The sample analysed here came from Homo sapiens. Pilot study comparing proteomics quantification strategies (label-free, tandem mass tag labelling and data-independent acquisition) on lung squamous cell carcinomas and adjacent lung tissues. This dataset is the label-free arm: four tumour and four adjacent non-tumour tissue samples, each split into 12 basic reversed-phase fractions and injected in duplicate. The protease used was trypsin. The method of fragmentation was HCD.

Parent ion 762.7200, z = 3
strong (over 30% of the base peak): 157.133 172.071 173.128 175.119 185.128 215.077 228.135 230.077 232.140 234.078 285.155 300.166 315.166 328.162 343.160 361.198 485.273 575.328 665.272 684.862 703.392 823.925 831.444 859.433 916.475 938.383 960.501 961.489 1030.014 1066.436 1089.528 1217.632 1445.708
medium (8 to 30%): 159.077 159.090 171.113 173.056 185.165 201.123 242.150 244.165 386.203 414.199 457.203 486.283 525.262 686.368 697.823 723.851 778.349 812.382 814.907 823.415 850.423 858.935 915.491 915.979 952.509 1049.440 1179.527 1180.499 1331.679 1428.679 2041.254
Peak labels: b2 (228.135); int. LGGD (343.160); y8 (1089.528); y1 (175.119); y18(2+) (1030.014); b3 (285.155); y7 (960.501); y2 (361.198); y11 (1445.708); y6 (831.444); int. GGD (230.077); y14(2+) iso1 (859.433); int. SIN (315.166); y4 (575.328); y9 (1217.632); y5 (703.392); y14(2+) (858.935); y13(2+) (823.415); y14-NH3(2+) (850.423); y10 (1331.679); y13-NH3(2+) (814.907); int. ASIN (386.203); y11-NH3 (1428.679); y15(2+) (915.491); b5 (457.203); imm(W) (159.090); y5-NH3 (686.368)
Proposed peptide: [+43.0058]-ALGGDLASINNKEEQQTIWR, probability 0.99
PTMs: carbamylation on the N-terminus
Molecular formula: C97H156N30O34
Cleavages seen: 15 of 19
Species: Homo sapiens
Measured neutral mass: 2285.138 Da
Order taken from the database: A1-L2, G4-D5, S8-I9, T17-I18